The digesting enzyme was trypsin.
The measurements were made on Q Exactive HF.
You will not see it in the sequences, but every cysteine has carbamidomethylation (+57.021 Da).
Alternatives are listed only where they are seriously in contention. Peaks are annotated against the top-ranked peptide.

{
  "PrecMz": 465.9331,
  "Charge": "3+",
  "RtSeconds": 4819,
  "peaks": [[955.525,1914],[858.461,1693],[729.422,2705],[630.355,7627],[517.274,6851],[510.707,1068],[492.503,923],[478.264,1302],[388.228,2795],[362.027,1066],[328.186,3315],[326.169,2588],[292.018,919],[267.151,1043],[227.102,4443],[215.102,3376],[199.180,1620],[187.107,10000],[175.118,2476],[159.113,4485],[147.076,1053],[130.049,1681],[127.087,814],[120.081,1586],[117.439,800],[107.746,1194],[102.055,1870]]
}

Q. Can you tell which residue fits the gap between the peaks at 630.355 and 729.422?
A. For a gap of 99.067, the match is valine (V), with residue mass 99.068.

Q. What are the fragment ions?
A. imm E (102.055) | y1 (175.118) | a2 (187.107) | b2 (215.102) | int(PE) (227.102) | int(PEV) (326.169) | b3 (328.186) | y3 (388.228) | y8++ (478.264) | y4 (517.274) | y5 (630.355) | y6 (729.422) | y7 (858.461) | y8 (955.525)

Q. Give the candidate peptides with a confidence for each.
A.
1) DVILPEVLENVR 0.99